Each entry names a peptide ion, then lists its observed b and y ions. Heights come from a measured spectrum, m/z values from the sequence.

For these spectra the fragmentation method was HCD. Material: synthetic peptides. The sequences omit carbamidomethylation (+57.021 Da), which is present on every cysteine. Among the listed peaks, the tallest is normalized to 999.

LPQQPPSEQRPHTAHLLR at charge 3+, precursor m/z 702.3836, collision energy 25
BEGIN PEAKS
- 175.1190=30 y1
- 211.1441=50 b2
- 339.2027=50 b3
- 467.2613=270 b4
- 581.3042=20 b10++
- 614.8547=90 y10++
- 771.4184=90 y13++
- 819.9448=999 y14++
- 883.9741=160 y15++
- 948.0034=140 y16++
- 966.0159=20 b17++
- 996.5297=20 y17++
END PEAKS

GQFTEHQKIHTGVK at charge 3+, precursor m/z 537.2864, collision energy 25
BEGIN PEAKS
- 147.1128=30 y1
- 186.0873=268 b2
- 333.1557=30 b3
- 524.3065=60 y9++
- 541.3093=30 y5
- 588.8278=45 y10++
- 639.3517=239 y11++
- 654.3933=15 y6
- 712.8859=999 y12++
- 732.3731=45 b13++
END PEAKS

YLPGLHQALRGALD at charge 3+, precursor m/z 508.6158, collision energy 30
BEGIN PEAKS
- 134.0448=30 y1
- 277.1547=100 b2
- 405.2189=50 b7++
- 490.7672=110 y9++
- 531.2885=20 y5
- 547.3093=20 y10++
- 575.8200=60 y11++
- 624.3464=999 y12++
- 644.3726=30 y6
- 680.8884=20 y13++
- 715.4097=70 y7
- 843.4683=70 y8
- 980.5272=30 y9
END PEAKS

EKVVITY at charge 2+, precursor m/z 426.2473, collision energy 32
BEGIN PEAKS
- 182.0812=999 y1
- 258.1448=140 b2
- 283.1288=390 y2
- 285.1865=10 b5++
- 357.2133=200 b3
- 456.2816=170 b4
- 569.3657=90 b5
- 670.4134=30 b6
END PEAKS

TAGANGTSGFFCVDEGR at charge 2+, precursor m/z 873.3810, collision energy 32
BEGIN PEAKS
- 173.0921=290 b2
- 175.1190=140 y1
- 230.1135=559 b3
- 232.1404=300 y2
- 301.1506=120 b4
- 361.1830=609 y3
- 415.1936=60 b5
- 472.2150=30 b6
- 476.2100=360 y4
- 575.2784=180 y5
- 717.3162=20 b9
- 735.3090=450 y6
- 864.3846=30 b10
- 882.3774=599 y7
- 1029.4458=270 y8
- 1086.4673=729 y9
- 1173.4994=999 y10
- 1274.5470=320 y11
- 1331.5685=559 y12
- 1445.6115=340 y13
- 1516.6486=40 y14
- 1573.6699=80 y15
END PEAKS

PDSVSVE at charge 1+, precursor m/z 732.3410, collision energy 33
BEGIN PEAKS
- 148.0604=50 y1
- 213.0870=450 b2
- 247.1288=40 y2
- 300.1190=999 b3
- 334.1609=30 y3
- 399.1874=190 b4
- 433.2293=10 y4
- 486.2195=150 b5
- 585.2878=30 b6
END PEAKS

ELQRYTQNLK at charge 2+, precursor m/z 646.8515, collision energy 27
BEGIN PEAKS
- 147.1128=829 y1
- 243.1339=40 b2
- 260.1969=460 y2
- 374.2398=400 y3
- 460.2352=50 b7++
- 502.2984=170 y4
- 517.2567=889 b8++
- 525.7881=150 y8++
- 527.2936=130 b4
- 573.7988=370 b9++
- 582.3302=589 y9++
- 603.3461=130 y5
- 690.3569=170 b5
- 766.4094=170 y6
- 791.4046=310 b6
- 919.4632=659 b7
- 922.5105=60 y7
- 1033.5061=999 b8
- 1050.5691=50 y8
- 1146.5902=969 b9
END PEAKS

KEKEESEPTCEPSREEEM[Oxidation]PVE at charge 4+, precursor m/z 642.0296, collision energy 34
BEGIN PEAKS
- 148.0604=999 y1
- 247.1288=180 y2
- 258.1448=80 b2
- 322.6661=20 b5++
- 344.1816=699 y3
- 353.5049=10 b9+++
- 366.1821=30 b6++
- 386.2398=60 b3
- 430.7034=220 b7++
- 479.2298=210 b8++
- 491.2170=20 y4
- 511.2242=10 b13+++
- 515.2824=40 b4
- 529.7537=430 b9++
- 563.2579=20 b14+++
- 606.2721=40 b15+++
- 609.7690=340 y10++
- 644.3250=110 b5
- 649.2863=270 b16+++
- 674.2903=559 y11++
- 692.3005=829 b17+++
- 731.3570=80 b6
- 741.3123=140 b18+++
- 766.3327=40 b13++
- 844.3832=50 b14++
- 860.3996=539 b7
- 908.9045=30 b15++
- 973.4258=170 b16++
- 1037.9471=629 b17++
- 1058.5000=90 b9
- 1090.4358=20 y18++
- 1111.4648=140 b18++
- 1218.5306=20 y10
- 1347.5732=30 y11
END PEAKS

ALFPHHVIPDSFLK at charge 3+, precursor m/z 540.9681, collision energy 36
BEGIN PEAKS
- 147.1128=270 y1
- 185.1284=450 b2
- 260.1969=240 y2
- 353.6921=130 y6++
- 401.7216=20 b7++
- 407.2653=90 y3
- 494.2973=330 y4
- 528.2979=300 y9++
- 566.3085=40 b5
- 596.8273=310 y10++
- 609.3243=100 y5
- 645.3537=130 y11++
- 703.3674=150 b6
- 706.3770=999 y6
- 718.8879=40 y12++
- 775.4299=10 y13++
- 802.4359=100 b7
- 819.4611=320 y7
- 918.5295=280 y8
- 1055.5884=300 y9
- 1192.6473=50 y10
END PEAKS

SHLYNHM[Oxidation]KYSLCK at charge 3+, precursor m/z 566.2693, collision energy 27
BEGIN PEAKS
- 147.1128=161 y1
- 225.0982=999 b2
- 307.1435=161 y2
- 338.1823=258 b3
- 376.6774=161 b6++
- 450.1951=97 b7++
- 473.2303=97 y7++
- 501.2456=32 b4
- 507.2596=64 y4
- 514.2426=64 b8++
- 541.7597=97 y8++
- 598.7812=97 y9++
- 615.2885=64 b5
- 670.3229=226 y5
- 680.3129=419 y10++
- 695.8323=97 b11++
- 736.8549=902 y11++
- 752.3475=64 b6
- 775.8476=64 b12++
- 798.4178=129 y6
- 945.4532=64 y7
END PEAKS